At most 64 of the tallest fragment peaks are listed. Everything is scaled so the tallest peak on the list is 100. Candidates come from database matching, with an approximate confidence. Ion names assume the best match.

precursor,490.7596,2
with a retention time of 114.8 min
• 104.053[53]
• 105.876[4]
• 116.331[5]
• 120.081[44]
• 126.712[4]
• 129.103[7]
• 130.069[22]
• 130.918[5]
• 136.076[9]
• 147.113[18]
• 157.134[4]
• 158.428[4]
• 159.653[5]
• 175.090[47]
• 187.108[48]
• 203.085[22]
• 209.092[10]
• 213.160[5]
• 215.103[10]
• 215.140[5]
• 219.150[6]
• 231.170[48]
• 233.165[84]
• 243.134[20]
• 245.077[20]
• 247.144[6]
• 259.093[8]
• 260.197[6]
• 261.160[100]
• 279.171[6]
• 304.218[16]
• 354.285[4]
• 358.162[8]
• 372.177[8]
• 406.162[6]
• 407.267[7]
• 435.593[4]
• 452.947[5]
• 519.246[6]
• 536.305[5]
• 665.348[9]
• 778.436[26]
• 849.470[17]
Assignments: 104.05 = imm(M), 120.08 = imm(F), 129.10 = y1-18, 147.11 = y1, 175.09 = a2, 203.09 = b2, 260.20 = y2, 372.18 = internal-LEE, 406.16 = internal-EEF, 407.27 = y3, 519.25 = internal-LEEF, 536.31 = y4, 665.35 = y5, 778.44 = y6, 849.47 = y7
Best match: MALEEFLK (almost certain, 99%)
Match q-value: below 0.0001
Source protein: Cytoplasmic dynein 1 heavy chain 1 (DYNC1H1, Q14204)
Protein's organism: Homo sapiens
Specificity: one end was not made by the enzyme
Residues whose order the peaks leave open: none

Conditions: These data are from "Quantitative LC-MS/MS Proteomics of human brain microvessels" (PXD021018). Organism: Homo sapiens. Conditions of this sample: material: brain microvessels; extract: tryptic peptides (FASP). Protein digestion was performed with trypsin. Fragmentation was carried out by HCD, with Q Exactive HF as the instrument.